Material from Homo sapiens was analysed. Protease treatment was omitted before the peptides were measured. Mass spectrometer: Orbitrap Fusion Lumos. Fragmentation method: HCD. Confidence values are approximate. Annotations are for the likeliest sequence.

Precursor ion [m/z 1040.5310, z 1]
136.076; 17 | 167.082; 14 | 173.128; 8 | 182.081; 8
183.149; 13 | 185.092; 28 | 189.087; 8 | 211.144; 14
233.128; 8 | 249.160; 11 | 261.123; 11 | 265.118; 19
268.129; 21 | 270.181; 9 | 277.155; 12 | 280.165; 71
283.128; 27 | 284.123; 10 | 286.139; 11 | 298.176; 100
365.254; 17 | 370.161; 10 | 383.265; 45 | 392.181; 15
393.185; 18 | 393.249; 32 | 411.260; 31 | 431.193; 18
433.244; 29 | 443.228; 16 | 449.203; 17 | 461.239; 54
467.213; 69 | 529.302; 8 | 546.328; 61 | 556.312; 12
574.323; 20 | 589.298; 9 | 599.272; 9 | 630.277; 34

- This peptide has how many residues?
  The peptide is 9 residues long.

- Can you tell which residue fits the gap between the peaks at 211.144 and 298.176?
  The residue mass of serine (S) is 87.032, which matches the gap of 87.032.

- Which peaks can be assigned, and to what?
  182.081: y1 +Y, 283.128: y2 +T, 370.161: y3 +S, 467.213: y4 +P, 630.277: y5 +Y, 211.144: b2 +LP, 298.176: b3 +S, 411.260: b4 +I, 574.323: b5 +Y, 265.118: y2-H2O, 449.203: y4-H2O, 393.249: b4-H2O, 556.312: b5-H2O, 183.149: a2, 270.181: a3, 383.265: a4, 546.328: a5, 167.082: int(PS-H2O), 185.092: int(PS), 189.087: int(ST), 233.128: int(YP-CO), 249.160: int(IY-CO), 261.123: int(YP), 268.129: int(PST-H2O), 277.155: int(IY), 286.139: int(PST), 461.239: int(PSIY), 136.076: Y immonium

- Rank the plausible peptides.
  LPSIYPSTY
ID confidence: 99%

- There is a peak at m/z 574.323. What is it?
  m/z 574.323: b5, the first 5 residues (LPSIY), charge 1+.

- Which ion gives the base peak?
  m/z 298.176 = b3; the first 3 residues (LPS), charge 1+.

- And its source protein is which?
  Phosphatidylinositol 4-phosphate 3-kinase C2 domain-containing subunit alpha (PIK3C2A, O00443), residues 154 to 162.